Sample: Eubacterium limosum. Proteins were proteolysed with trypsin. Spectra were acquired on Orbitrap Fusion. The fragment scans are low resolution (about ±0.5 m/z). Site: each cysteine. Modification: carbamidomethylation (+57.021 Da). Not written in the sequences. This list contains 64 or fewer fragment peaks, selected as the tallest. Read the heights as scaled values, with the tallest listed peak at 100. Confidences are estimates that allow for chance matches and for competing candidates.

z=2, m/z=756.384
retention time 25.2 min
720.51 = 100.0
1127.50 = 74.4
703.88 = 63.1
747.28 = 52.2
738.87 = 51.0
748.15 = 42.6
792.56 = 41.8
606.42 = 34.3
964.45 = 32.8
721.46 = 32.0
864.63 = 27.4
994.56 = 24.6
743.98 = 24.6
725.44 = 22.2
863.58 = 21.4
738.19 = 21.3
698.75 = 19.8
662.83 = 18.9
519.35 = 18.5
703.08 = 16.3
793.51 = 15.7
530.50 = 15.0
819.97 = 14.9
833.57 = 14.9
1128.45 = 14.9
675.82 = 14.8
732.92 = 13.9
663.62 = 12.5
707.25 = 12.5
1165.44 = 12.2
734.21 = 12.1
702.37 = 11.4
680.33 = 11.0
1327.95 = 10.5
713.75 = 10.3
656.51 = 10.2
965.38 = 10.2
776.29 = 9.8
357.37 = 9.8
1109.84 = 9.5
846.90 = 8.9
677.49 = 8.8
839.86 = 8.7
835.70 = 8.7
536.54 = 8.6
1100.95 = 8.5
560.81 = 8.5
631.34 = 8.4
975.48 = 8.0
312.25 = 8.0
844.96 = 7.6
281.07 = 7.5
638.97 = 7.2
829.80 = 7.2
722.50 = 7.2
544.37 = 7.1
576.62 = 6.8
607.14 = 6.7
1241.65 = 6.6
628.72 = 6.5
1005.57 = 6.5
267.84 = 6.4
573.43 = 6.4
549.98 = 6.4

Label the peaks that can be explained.
ion	m/z
y5	519.35
y6	606.42
y7	677.49
y8	792.56
y9	863.58
y10	964.45
y11	1127.50
y13^2	656.51
b7	720.51
b8	835.70
b5-18	530.50
b6-18	631.34
b7-18	702.37
b10-18	975.48
a4	357.37
prec-18^2	747.28
b7 isotope	721.46
y8 isotope	793.51
y10 isotope	965.38
y11 isotope	1128.45

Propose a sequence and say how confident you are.
ISAIYTADASTAAEK (high)

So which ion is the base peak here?
Identity of m/z 720.51: b7 - the first 7 residues (ISAIYTA), charge 1+.